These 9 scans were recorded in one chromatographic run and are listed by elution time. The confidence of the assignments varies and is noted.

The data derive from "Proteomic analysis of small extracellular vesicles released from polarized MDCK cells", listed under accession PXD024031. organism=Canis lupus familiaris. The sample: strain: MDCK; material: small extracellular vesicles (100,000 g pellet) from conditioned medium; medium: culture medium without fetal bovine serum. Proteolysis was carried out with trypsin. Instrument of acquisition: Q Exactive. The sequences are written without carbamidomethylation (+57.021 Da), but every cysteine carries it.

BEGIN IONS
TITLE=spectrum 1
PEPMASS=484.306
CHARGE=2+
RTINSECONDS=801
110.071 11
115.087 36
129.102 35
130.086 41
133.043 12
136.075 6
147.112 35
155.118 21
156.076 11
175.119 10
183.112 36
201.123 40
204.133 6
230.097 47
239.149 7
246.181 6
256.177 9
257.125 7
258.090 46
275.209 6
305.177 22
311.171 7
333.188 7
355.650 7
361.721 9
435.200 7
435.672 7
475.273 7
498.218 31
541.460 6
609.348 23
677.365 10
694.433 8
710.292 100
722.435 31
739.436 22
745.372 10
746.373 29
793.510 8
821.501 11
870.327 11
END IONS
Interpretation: VRPQQLVK
ID confidence: weak
Peak labels:
* 129.102 = y1-H2O
* 130.086 = y1-NH3
* 147.112 = y1
* 239.149 = b2-NH3
* 246.181 = y2
* 256.177 = b2
* 305.177 = b5++
* 361.721 = b6++
* 609.348 = b5
* 694.433 = a6
* 722.435 = b6
* 793.510 = a7
* 821.501 = b7

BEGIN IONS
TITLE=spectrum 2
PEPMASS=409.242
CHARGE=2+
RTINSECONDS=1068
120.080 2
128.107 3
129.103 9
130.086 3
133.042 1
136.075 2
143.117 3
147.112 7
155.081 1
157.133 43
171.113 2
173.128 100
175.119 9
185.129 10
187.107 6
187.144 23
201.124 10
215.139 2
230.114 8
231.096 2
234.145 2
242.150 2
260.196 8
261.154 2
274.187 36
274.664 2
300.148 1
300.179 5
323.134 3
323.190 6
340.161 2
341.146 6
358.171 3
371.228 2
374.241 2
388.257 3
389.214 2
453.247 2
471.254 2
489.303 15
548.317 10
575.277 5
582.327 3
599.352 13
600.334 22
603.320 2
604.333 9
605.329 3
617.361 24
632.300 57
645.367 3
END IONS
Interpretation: SLQTQLK
ID confidence: strong
Molecular formula: C35H64N10O12
Share of listed intensity explained: 47%
Backbone bonds with an ion: 5 of 6
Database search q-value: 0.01
Peak labels:
* 129.103 = y1-H2O
* 130.086 = y1-NH3
* 147.112 = y1
* 173.128 = a2
* 201.124 = b2
* 230.114 = internal QT
* 260.196 = y2
* 300.179 = y5-H2O++
* 340.161 = internal QTQ-H2O
* 358.171 = internal QTQ
* 371.228 = y3-NH3
* 388.257 = y3
* 471.254 = internal LQTQ
* 489.303 = y4
* 599.352 = y5-H2O
* 600.334 = y5-NH3
* 617.361 = y5
Further peaks fit a co-eluting peptide: ALGGEDVR, 2+, precursor 408.71. Ions: y1 175.119, b2 185.129, b3 242.150, y2 274.187, y3 389.214, y5 575.277, y6 632.300

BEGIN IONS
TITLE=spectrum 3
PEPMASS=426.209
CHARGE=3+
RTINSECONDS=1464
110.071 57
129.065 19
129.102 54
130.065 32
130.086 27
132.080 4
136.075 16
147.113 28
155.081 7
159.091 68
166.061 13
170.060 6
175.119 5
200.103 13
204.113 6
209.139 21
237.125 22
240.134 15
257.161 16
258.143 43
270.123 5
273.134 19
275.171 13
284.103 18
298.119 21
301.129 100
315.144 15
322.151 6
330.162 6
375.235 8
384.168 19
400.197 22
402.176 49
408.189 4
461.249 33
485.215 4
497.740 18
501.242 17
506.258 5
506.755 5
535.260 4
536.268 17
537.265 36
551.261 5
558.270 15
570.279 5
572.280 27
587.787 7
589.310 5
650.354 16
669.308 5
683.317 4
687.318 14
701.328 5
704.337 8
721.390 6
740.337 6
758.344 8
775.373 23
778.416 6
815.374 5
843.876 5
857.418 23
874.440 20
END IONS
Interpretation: no confident match
A peptide near this m/z would explain some peaks: TYHVGEQWQK, 3+, precursor 425.87. Ions: y1 147.113, y2 275.171, b3 402.176, y3 461.249, b4 501.242, b5 558.270, y4 589.310, y6 775.373, b7 815.374, y7 874.440

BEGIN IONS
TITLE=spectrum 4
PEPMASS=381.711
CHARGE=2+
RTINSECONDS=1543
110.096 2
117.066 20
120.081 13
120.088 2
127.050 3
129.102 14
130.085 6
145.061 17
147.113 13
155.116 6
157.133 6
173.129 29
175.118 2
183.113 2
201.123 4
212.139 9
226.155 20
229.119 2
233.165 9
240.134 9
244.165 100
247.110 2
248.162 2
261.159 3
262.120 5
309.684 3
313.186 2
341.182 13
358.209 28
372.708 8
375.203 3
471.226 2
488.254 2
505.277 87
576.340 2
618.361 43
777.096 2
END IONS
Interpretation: no peptide assigned

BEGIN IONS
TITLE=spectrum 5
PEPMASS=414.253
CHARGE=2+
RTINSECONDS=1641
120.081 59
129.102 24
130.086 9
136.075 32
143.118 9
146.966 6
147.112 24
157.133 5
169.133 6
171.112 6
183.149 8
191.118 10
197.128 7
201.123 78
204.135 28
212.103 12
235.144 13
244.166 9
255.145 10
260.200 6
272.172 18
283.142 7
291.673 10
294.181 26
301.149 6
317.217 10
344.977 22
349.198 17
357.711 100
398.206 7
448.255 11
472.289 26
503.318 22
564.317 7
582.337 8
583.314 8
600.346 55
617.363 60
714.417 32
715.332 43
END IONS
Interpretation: LPNSVLGK
ID confidence: strong
Molecular formula: C37H66N10O11
Share of listed intensity explained: 44%
Backbone bonds with an ion: 6 of 7
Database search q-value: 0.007
Peak labels:
* 129.102 = y1-H2O
* 130.086 = y1-NH3
* 143.118 = internal LG-CO
* 147.112 = y1
* 171.112 = internal LG
* 183.149 = a2
* 204.135 = y2
* 212.103 = internal PN
* 283.142 = internal NSV-H2O
* 301.149 = internal NSV
* 317.217 = y3
* 349.198 = y7-NH3++
* 357.711 = y7++
* 398.206 = internal PNSV
* 503.318 = y5
* 617.363 = y6
* 714.417 = y7

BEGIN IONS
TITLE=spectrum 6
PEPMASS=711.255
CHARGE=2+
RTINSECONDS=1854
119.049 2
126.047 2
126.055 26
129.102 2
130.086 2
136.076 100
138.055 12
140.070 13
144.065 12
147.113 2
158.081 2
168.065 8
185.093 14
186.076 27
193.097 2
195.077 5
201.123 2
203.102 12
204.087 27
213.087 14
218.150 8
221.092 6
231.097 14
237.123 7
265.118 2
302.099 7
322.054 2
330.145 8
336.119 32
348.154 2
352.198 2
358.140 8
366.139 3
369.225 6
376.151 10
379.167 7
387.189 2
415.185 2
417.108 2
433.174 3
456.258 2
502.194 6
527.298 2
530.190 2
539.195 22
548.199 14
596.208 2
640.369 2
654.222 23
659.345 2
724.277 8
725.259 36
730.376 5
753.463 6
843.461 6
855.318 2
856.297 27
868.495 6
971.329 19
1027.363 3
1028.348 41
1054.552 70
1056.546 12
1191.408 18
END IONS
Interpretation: no reliable match

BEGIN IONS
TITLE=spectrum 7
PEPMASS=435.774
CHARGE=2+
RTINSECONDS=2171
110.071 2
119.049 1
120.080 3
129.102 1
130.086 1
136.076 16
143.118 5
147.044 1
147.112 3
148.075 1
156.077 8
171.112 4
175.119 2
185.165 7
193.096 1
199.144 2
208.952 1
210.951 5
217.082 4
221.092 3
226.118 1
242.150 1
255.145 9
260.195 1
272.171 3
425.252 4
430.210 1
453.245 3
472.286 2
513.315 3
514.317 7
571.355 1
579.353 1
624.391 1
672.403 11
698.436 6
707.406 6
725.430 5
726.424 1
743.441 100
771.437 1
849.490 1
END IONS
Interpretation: no peptide assigned

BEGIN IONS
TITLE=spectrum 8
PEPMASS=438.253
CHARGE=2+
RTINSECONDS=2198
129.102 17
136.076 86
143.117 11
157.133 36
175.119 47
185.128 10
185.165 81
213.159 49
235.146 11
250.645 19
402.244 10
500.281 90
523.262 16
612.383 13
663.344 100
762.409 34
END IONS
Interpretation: IVYPLDR
ID confidence: moderate
Peak labels:
* 136.076 = imm. Y
* 175.119 = y1
* 185.165 = a2
* 213.159 = b2
* 250.645 = y4++
* 500.281 = y4
* 663.344 = y5
* 762.409 = y6

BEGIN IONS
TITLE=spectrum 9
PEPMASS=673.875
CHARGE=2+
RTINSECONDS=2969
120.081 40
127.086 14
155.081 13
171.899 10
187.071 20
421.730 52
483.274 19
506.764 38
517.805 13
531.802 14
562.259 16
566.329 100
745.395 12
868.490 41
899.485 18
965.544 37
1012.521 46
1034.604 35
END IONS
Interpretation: unassigned